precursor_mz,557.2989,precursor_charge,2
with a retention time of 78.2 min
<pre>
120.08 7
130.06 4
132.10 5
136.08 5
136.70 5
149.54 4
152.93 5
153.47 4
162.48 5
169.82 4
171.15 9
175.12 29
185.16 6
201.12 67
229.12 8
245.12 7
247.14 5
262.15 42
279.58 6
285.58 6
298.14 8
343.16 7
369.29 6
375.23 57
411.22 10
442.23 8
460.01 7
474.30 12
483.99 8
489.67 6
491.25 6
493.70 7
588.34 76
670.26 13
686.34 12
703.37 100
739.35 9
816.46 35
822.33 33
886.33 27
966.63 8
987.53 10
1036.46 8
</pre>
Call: (-17.03)-QSVLDNVISR
ID confidence: near certain
Modifications: cyclisation to pyroglutamate on the N-terminus
Molecular formula: C47H80N14O17
Monoisotopic mass: 1112.5826 Da
Intensity explained: 69%
Protein's organism: Candidatus Thiodictyon
Order not shown by the fragments: Q1-V3
Peak annotations: 175.12 -> y1, 201.12 -> internal-IS, 229.12 -> internal-LD, 245.12 -> y2-NH3, 262.15 -> y2, 298.14 -> b3, 343.16 -> internal-LDN, 375.23 -> y3, 411.22 -> b4, 442.23 -> internal-VLDN, 474.30 -> y4, 588.34 -> y5, 686.34 -> y6-NH3, 703.37 -> y6, 739.35 -> b7, 816.46 -> y7

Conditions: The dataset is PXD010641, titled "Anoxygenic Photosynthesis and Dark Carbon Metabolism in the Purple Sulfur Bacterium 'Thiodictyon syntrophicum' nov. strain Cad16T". Species: Candidatus Thiodictyon syntrophicum str. Cad16. Recorded for this sample: strain: Cad16T; genome: GCA_002813775.1; material: cells from in situ dialysis bag culture; medium: autotrophic Pfennig's medium II; setting: Lake Cadagno chemocline, in situ. Protein cleavage by trypsin. MS/MS on Q Exactive, fragmentation by HCD.